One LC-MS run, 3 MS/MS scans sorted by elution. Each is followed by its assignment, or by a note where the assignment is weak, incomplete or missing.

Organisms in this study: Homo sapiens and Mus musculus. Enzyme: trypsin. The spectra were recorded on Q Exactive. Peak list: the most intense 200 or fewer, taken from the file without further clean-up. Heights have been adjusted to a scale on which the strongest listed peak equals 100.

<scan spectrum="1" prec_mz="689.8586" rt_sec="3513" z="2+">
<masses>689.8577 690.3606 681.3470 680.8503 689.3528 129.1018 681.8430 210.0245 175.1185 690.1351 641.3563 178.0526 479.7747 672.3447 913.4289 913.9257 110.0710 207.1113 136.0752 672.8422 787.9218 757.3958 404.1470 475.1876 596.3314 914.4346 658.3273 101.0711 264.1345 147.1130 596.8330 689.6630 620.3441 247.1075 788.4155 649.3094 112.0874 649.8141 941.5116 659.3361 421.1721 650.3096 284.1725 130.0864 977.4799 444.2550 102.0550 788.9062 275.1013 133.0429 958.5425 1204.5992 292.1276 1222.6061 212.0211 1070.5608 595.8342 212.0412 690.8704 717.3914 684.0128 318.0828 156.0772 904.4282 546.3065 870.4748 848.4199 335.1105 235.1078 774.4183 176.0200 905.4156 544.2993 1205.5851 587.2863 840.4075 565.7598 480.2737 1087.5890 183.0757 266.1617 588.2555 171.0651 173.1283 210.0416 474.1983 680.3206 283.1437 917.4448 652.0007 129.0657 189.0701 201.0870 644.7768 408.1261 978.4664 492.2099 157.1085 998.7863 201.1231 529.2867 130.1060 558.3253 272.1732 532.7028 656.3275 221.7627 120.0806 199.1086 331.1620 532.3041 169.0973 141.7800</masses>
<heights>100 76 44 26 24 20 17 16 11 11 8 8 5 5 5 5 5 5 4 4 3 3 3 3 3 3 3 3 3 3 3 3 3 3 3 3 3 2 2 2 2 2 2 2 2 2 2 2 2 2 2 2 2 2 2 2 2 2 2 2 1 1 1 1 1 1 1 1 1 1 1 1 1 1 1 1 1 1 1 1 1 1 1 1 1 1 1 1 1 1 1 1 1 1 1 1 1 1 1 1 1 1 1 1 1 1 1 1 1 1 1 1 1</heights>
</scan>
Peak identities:
175.12 → y1
546.31 → y4
774.42 → y6
444.26 → y7²⁺
958.54 → y8
479.77 → y8²⁺
1087.59 → y9
544.30 → y9²⁺
292.13 → b2
421.17 → b3
492.21 → b4
1204.60 → b10
157.11 → y1-H2O
529.29 → y4-NH3
658.33 → y5-NH3
757.40 → y6-NH3
870.47 → y7-NH3
941.51 → y8-NH3
1070.56 → y9-NH3
275.10 → b2-NH3
404.15 → b3-NH3
474.20 → b4-H2O
475.19 → b4-NH3
587.29 → b5-H2O
588.26 → b5-NH3
101.07 → a1
264.13 → a2
680.85 → precursor-H2O²⁺
681.35 → precursor-NH3²⁺
689.86 → precursor²⁺
183.08 → internal EA-H2O
201.09 → internal EA
102.06 → immonium E
112.09 → immonium R-NH3
136.08 → immonium Y
480.27 → y8²⁺ 13C
659.34 → y5-NH3 13C
681.84 → precursor-NH3²⁺ 13C
690.36 → precursor²⁺ 13C
Interpretation: QYEALVETNRR (confident, 99%)

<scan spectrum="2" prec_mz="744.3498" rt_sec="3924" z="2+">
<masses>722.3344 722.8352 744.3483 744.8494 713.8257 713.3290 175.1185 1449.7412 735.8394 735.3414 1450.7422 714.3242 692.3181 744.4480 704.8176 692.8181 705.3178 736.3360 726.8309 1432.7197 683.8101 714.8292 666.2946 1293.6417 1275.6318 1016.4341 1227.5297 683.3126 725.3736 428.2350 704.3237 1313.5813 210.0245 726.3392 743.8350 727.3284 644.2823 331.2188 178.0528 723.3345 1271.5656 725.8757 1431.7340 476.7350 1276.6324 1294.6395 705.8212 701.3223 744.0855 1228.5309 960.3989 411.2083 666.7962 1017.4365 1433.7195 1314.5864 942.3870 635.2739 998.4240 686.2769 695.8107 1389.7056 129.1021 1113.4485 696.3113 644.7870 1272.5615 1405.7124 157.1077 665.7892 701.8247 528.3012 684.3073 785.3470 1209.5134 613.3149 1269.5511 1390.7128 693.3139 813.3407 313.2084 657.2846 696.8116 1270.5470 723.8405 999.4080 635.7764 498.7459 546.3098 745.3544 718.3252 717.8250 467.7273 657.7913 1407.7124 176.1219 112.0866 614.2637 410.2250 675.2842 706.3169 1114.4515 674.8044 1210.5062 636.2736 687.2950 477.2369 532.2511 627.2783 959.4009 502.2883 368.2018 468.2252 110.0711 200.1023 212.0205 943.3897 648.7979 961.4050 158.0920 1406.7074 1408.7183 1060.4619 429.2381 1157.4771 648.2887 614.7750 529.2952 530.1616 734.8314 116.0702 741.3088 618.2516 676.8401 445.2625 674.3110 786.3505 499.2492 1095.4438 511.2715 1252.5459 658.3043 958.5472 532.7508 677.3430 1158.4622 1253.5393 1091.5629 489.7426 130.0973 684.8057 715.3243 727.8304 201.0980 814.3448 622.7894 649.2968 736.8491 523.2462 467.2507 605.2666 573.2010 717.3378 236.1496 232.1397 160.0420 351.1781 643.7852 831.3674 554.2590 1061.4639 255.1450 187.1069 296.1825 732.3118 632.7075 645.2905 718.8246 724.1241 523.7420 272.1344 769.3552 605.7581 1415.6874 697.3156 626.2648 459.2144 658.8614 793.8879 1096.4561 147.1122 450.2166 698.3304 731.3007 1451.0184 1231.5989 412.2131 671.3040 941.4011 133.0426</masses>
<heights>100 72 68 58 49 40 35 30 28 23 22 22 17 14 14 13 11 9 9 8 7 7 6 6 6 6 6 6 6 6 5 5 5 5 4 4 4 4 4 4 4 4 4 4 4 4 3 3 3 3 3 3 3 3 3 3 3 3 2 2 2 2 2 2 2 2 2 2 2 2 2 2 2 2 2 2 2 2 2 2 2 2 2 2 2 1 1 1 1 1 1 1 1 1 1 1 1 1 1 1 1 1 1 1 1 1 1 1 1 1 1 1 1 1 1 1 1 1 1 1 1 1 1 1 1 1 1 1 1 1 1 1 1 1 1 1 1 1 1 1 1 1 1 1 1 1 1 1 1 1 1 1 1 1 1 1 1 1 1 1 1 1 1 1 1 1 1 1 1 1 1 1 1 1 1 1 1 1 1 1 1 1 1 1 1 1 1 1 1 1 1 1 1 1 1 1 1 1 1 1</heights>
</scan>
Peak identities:
175.12 → y1
331.22 → y2
445.26 → y3
546.31 → y4
958.55 → y8
200.10 → b2
813.34 → b7
942.39 → b8
1157.48 → b10
1313.58 → b11
657.28 → b11²⁺
157.11 → y1-H2O
158.09 → y1-NH3
313.21 → y2-H2O
428.24 → y3-NH3
528.30 → y4-H2O
554.26 → y9-H2O²⁺
1271.57 → y10-NH3
648.29 → b11-H2O²⁺
785.35 → a7
735.34 → precursor-H2O²⁺
735.84 → precursor-NH3²⁺
744.35 → precursor²⁺
112.09 → immonium R-NH3
176.12 → y1 13C
429.24 → y3-NH3 13C
657.79 → b11²⁺ 13C
736.34 → precursor-NH3²⁺ 13C
744.85 → precursor²⁺ 13C
745.35 → precursor²⁺ 13C2
786.35 → a7 13C
814.34 → b7 13C
943.39 → b8 13C
1272.56 → y10-NH3 13C
1314.59 → b11 13C
Interpretation: AQYEALVETNRR and a calcium ion in place of two protons (+37.947 Da), position not fixed by the fragments (doubtful, 35%)

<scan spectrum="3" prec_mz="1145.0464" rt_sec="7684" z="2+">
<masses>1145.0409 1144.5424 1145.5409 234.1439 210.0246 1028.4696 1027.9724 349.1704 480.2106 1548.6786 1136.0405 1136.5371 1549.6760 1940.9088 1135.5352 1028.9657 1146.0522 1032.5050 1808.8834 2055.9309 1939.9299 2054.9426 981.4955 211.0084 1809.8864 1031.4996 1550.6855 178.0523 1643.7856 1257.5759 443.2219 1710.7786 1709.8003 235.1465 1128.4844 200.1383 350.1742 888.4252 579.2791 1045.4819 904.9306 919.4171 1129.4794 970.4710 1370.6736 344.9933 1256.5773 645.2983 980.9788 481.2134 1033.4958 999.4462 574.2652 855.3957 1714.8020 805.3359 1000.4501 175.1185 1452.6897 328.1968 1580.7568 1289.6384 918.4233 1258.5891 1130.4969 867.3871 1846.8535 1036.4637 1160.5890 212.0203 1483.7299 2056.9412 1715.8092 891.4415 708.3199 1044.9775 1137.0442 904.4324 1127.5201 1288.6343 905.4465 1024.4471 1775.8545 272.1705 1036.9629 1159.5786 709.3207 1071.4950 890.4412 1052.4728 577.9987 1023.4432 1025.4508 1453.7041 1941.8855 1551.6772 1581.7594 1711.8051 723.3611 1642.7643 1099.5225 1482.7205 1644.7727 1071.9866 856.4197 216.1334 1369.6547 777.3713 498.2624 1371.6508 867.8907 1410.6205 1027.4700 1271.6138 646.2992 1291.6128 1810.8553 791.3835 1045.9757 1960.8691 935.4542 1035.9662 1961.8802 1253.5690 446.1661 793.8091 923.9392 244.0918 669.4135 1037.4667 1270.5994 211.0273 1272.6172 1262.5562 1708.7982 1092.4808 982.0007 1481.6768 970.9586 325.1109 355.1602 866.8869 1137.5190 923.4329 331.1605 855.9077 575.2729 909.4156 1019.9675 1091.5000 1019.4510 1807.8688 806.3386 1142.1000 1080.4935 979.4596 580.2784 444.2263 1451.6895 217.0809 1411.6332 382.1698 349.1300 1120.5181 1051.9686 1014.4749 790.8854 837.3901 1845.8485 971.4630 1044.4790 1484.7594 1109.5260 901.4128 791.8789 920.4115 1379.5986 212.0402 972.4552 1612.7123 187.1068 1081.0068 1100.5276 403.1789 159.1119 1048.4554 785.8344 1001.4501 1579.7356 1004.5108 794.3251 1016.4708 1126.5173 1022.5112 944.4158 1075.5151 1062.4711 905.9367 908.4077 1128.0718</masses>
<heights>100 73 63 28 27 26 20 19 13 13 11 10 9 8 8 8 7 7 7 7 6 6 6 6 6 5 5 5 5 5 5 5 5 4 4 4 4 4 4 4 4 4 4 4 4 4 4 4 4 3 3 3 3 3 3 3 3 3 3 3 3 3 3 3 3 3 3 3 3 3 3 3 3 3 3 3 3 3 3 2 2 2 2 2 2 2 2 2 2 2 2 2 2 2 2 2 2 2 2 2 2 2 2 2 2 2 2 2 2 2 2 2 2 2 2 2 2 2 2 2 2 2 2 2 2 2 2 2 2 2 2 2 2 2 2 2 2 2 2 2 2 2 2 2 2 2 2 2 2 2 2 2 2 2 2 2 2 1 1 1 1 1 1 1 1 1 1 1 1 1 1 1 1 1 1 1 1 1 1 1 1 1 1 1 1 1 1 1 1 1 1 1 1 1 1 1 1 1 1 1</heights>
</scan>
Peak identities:
234.14 → y2
349.17 → y3
480.21 → y4
579.28 → y5
708.32 → y6
999.45 → y8
1128.48 → y9
1256.58 → y10
1369.65 → y11
1642.76 → y13
1044.48 → y17²⁺
200.14 → b2
328.20 → b3
443.22 → b4
574.27 → b5
645.30 → b6
805.34 → b7
918.42 → b8
1031.50 → b9
1288.63 → b11
1451.69 → b12
1708.80 → b14
1807.87 → b15
904.43 → b15²⁺
1027.47 → b17²⁺
216.13 → y2-H2O
331.16 → y3-H2O
1941.89 → y16-H2O
1035.97 → y17-NH3²⁺
1099.52 → y18-H2O²⁺
1014.47 → b9-NH3
1271.61 → b11-NH3
1062.47 → b18-NH3²⁺
1135.54 → precursor-NH3²⁺
446.17 → internal QDMA
235.15 → y2 13C
350.17 → y3 13C
444.23 → b4 13C
481.21 → y4 13C
575.27 → b5 13C
580.28 → y5 13C
646.30 → b6 13C
709.32 → y6 13C
806.34 → b7 13C
904.93 → b15²⁺ 13C
1000.45 → y8 13C
1001.45 → y8 13C2
1027.97 → b17²⁺ 13C
1028.47 → b17²⁺ 13C2
1028.97 → b17²⁺ 13C3
1032.51 → b9 13C
1036.46 → y17-NH3²⁺ 13C
1036.96 → y17-NH3²⁺ 13C2
1037.47 → y17-NH3²⁺ 13C3
1044.98 → y17²⁺ 13C
1045.48 → y17²⁺ 13C2
1045.98 → y17²⁺ 13C3
1129.48 → y9 13C
1136.04 → precursor-NH3²⁺ 13C
1136.54 → precursor-NH3²⁺ 13C2
1137.04 → precursor-NH3²⁺ 13C3
1257.58 → y10 13C
1258.59 → y10 13C2
1272.62 → b11-NH3 13C
1289.64 → b11 13C
1452.69 → b12 13C
1453.70 → b12 13C2
1709.80 → b14 13C
1808.88 → b15 13C
1809.89 → b15 13C2
Interpretation: AKQDMAC[Carbamidomethyl]LLKEYQEVMN[Deamidated]SK via the M+2 peak (fairly confident, 90%)